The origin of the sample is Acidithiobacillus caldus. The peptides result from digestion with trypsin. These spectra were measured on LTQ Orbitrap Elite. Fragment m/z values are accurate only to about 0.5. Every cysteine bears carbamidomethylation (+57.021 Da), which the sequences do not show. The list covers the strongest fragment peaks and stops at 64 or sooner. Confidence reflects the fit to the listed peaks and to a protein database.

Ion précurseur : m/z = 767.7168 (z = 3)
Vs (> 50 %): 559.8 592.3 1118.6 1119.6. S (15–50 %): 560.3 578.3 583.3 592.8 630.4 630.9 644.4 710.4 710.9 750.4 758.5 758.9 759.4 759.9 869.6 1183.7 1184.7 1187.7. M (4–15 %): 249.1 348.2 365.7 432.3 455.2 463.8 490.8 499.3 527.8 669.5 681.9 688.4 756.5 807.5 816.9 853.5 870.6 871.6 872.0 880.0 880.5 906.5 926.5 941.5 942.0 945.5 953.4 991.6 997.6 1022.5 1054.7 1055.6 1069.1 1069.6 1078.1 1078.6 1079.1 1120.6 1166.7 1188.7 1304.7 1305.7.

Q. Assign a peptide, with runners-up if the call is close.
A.
1) QGRDIVSLGAGEPDFDTPDAIK [0.99]

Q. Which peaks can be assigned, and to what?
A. b9^2 (463.8), b10^2 (499.3), b11^2 (527.8), y10^2 (559.8), b12-H2O^2 (583.3), b12^2 (592.3), y6 (644.4), b6 (669.5), y13^2 (688.4), b7 (756.5), y7 (759.4), y16^2 (816.9), b8 (869.6), b8 isotope (870.6), b17^2 (880.0), y8 (906.5), b9 (926.5), b10 (997.6), b11 (1054.7), b21-H2O^2 (1069.1), y10 (1118.6), y10 isotope (1119.6), b12-NH3 (1166.7), b12 (1183.7), b12 isotope (1184.7), y12 (1304.7), y12 isotope (1305.7)

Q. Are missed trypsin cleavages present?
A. 1, after R3.

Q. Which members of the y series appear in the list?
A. y6, y7, y8, y10, y12, y13 and y16.

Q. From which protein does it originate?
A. Aminotransferase (BAE27_15645, A0A1E7Z0V2), residues 30 to 51.

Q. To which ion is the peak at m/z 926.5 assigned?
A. Ion b9 is the peak at m/z 926.5: the first 9 residues (QGRDIVSLG), charge 1+.